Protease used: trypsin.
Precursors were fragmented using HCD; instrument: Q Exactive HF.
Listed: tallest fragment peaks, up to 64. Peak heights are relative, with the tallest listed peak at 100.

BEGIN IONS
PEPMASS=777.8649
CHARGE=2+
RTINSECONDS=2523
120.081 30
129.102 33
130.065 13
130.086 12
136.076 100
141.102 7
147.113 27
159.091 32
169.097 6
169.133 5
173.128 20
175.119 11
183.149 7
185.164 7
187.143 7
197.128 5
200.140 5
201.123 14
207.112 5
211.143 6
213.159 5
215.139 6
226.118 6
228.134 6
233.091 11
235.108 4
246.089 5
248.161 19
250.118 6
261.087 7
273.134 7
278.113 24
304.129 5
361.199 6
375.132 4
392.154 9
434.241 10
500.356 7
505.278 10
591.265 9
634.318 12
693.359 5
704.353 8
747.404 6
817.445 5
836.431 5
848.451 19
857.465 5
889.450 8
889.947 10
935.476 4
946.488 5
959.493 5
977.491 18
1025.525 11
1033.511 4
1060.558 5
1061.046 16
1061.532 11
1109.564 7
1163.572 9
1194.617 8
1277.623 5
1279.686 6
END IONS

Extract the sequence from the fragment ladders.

Precursor record: m/z 777.8649 | charge 2+ | neutral mass 1553.715 Da.

y ladder (C-terminus first), start = water + proton (19.018):
y1 147.113: +128.095 = K
y2 248.161: +101.048 = T
y3 434.241: +186.080 = W
y4 505.278: +71.037 = A
y5 634.318: +129.040 = E
y6 747.404: +113.086 = L/I
y7 848.451: +101.047 = T
y8 977.491: +129.040 = E
y9 1163.572: +186.081 = W
y10 1277.623: +114.051 = N
Step from the final y ion to the whole peptide (MH+): 277.10 = possibly N + Y (order not shown)

b ladder from the N-terminus, baseline proton = 1.007:
b2 278.113: +277.106 = possibly N + Y (order not shown)
b3 392.154: +114.041 = N

Reading, N- to C-terminus: [gap 277.106]NWETLEAWTK (unresolved stretches are given as masses). Any L could be I.

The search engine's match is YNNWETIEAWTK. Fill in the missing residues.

277.106: YN, 277.106 by calculation
Peptide mass: 1553.715 Da (calculated).

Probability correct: 99%
Fragment annotation: 129.102: y1-H2O, 130.086: y1-NH3, 136.076: Y immonium, 147.113: y1, 159.091: W immonium, 187.143: internal-TI-CO, 197.128: internal-TI-H2O, 215.139: internal-TI, 248.161: y2, 250.118: a2, 261.087: b2-NH3, 278.113: b2, 375.132: b3-NH3, 392.154: b3, 434.241: y3, 505.278: y4, 634.318: y5, 747.404: y6, 848.451: y7, 977.491: y8, 1163.572: y9, 1277.623: y10